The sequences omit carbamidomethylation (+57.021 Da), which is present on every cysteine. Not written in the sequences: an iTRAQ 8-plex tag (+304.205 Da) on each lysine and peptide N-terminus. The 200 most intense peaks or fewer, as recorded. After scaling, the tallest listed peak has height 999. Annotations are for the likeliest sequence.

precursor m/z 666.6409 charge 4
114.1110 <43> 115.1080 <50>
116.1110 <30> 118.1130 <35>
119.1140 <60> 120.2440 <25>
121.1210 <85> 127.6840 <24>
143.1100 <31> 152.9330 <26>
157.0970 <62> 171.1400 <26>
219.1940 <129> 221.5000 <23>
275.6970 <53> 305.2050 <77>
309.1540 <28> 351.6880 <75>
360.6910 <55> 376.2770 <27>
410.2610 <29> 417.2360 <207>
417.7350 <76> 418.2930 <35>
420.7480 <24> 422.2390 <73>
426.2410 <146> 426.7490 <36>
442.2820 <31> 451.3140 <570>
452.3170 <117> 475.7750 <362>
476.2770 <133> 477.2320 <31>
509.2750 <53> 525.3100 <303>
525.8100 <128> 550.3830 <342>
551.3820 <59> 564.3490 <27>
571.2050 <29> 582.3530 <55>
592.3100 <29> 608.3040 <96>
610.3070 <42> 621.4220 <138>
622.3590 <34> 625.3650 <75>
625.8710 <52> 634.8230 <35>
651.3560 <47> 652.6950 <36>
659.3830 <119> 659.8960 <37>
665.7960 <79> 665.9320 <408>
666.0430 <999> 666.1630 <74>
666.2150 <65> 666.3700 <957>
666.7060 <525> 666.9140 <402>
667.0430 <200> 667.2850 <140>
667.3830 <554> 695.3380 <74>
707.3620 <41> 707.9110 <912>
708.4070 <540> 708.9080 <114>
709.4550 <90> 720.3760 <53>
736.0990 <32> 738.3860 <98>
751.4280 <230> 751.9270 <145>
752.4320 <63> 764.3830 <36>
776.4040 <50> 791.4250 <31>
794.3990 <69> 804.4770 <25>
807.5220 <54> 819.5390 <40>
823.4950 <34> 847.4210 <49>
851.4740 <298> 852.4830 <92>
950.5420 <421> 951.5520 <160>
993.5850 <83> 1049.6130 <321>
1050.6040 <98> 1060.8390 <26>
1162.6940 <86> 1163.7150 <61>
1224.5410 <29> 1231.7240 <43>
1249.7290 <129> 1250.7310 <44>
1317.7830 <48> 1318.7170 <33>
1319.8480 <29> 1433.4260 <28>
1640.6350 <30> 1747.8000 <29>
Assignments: y1 451.3140 | y2 550.3830 | y2++ 275.6970 | y3 621.4220 | y5 807.5220 | y7 993.5850 | y9++ 582.3530 | y11++ 659.3830 | y12++ 707.9110 | y13++ 751.4280 | y19++++ 525.8100 | b4 651.3560 | b5 738.3860 | b6 851.4740 | b7 950.5420 | b8 1049.6130 | b9 1162.6940 | b10 1249.7290 | b5-H2O 720.3760 | b10-H2O 1231.7240 | internal PPGG 309.1540 | internal PPGGI 422.2390 | reporter ion 114.1110 | reporter ion 115.1080 | reporter ion 116.1110 | reporter ion 118.1130 | reporter ion 119.1140 | reporter ion 121.1210 | y1 isotope 452.3170 | y2 isotope 551.3820 | y12++ isotope 708.4070 | y12++ 2nd isotope 708.9080 | y13++ isotope 751.9270 | y13++ 2nd isotope 752.4320 | b6 isotope 852.4830 | b7 isotope 951.5520 | b10 isotope 1250.7310
Peptide: ASTSSLVVISPPGGIGEVSAVK - 99%
Modifications: only the fixed ones
Monoisotopic mass: 2662.5367 Da
Error: -0.8 ppm
Matched intensity: 43%
Backbone bonds with an ion: 15 of 21
Protein: Uncharacterized protein (PHATRDRAFT_47134, B7G2L2)

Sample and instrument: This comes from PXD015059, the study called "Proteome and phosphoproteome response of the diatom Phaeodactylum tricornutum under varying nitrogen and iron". Material from Phaeodactylum tricornutum was analysed. The sample: material: cells. Protein cleavage by trypsin. For these measurements the instrument was LTQ Orbitrap Velos.